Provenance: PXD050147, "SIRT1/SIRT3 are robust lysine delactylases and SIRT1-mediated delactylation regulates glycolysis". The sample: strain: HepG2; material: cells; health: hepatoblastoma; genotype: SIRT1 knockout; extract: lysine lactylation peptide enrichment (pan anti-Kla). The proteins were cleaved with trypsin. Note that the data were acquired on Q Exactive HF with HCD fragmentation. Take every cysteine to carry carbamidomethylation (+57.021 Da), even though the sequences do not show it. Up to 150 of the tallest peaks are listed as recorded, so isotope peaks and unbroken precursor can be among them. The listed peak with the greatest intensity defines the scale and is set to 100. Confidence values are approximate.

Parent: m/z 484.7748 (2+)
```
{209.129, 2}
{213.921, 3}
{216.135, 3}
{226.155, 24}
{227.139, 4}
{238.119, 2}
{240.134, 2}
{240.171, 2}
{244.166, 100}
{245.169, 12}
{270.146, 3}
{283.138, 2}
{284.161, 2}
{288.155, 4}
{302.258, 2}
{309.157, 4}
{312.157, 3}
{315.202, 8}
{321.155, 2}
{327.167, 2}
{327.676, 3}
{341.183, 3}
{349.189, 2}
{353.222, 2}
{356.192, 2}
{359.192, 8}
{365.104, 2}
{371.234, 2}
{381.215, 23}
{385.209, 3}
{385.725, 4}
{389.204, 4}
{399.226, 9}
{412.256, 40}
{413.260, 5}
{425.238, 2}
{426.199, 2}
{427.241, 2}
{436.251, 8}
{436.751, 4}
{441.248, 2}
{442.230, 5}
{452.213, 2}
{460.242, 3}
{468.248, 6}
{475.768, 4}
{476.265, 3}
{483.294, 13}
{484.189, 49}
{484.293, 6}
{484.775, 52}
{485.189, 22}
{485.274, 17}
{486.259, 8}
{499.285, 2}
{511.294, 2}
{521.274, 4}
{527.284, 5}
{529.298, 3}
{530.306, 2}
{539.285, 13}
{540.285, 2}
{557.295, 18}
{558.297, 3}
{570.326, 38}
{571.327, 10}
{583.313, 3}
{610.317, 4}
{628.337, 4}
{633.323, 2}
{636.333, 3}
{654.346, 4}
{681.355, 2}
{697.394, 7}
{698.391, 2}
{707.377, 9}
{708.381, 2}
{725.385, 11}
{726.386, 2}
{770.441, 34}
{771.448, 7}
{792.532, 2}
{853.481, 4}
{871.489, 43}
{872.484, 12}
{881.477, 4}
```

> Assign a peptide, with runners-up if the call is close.
- PTK[+72.0211]SAPAPK (0.90)

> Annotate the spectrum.
226.16 [y2-18], 227.14 [y2-17], 240.13 [int APA], 244.17 [y2], 245.17 [y2 iso1], 270.15 [b5-18^2+], 288.16 [int K[+72.0211]S], 315.20 [y3], 327.17 [int SAPA], 327.68 [b6^2+], 341.18 [int K[+72.0211]SA-18], 359.19 [int K[+72.0211]SA], 381.22 [b3-18], 385.73 [y7^2+], 389.20 [int TK[+72.0211]S], 399.23 [b3], 412.26 [y4], 413.26 [y4 iso1], 427.24 [y8-18^2+], 436.25 [y8^2+], 436.75 [y8^2+ iso1], 460.24 [int TK[+72.0211]SA], 468.25 [b4-18], 475.77 [precursor-18^2+], 484.78 [precursor^2+], 485.27 [precursor^2+ iso1], 529.30 [a5], 539.29 [b5-18], 540.29 [b5-18 iso1], 557.30 [b5], 558.30 [b5 iso1], 570.33 [y6], 571.33 [y6 iso1], 636.33 [b6-18], 654.35 [b6], 707.38 [b7-18], 708.38 [b7-18 iso1], 725.39 [b7], 726.39 [b7 iso1], 770.44 [y7], 771.45 [y7 iso1], 853.48 [y8-18], 871.49 [y8], 872.48 [y8 iso1]

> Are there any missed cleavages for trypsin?
Missed sites: 0.

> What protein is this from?
Histone H2B type 1-D (H2BC5, P58876), residues 4 to 12.

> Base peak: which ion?
m/z 244.166 = y2; the last 2 residues (PK), charge 1+.

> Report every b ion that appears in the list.
b3, b5, b6 and b7.